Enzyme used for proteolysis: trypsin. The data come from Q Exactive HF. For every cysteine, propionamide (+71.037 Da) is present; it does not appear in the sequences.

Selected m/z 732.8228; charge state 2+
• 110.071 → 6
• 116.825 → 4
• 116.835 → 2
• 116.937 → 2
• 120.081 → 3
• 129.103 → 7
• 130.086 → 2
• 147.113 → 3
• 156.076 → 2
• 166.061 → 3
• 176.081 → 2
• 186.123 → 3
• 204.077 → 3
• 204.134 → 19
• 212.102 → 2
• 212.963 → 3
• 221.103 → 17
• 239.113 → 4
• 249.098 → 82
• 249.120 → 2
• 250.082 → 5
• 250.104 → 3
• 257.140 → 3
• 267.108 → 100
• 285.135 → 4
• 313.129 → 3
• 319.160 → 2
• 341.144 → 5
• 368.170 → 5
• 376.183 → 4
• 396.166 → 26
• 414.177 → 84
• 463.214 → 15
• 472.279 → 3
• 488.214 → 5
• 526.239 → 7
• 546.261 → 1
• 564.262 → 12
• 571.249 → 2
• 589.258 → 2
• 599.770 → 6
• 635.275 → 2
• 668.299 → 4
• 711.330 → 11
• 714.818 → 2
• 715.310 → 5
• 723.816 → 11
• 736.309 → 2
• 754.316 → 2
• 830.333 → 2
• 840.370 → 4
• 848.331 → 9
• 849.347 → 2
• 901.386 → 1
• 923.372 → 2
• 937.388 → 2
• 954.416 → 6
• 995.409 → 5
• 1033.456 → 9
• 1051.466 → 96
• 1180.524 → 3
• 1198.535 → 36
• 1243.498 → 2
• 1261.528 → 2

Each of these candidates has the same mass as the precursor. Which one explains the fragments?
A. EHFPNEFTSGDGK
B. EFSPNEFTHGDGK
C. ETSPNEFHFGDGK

A.

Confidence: high
Assignments: y1 (147.113), y2 (204.134), y3 (319.160), y4 (376.183), y5 (463.214), y6 (564.262), y7 (711.330), y8 (840.370), y9 (954.416), y10 (1051.466), y10^2 (526.239), y11 (1198.535), y11^2 (599.770), y12^2 (668.299), b2 (267.108), b3 (414.177), b6 (754.316), b7 (901.386), y1-H2O (129.103), y1-NH3 (130.086), y2-H2O (186.123), y9-NH3 (937.388), y10-H2O (1033.456), y11-H2O (1180.524), b2-H2O (249.098), b3-H2O (396.166), b6-H2O (736.309), b11-H2O (1243.498), a2 (239.113), parent-H2O^2 (723.816), PN internal (212.102), HF-CO internal (257.140), HF internal (285.135), PNE internal (341.144), FPNE internal (488.214), PNEFT internal (589.258), imm(H) (110.071), imm(F) (120.081)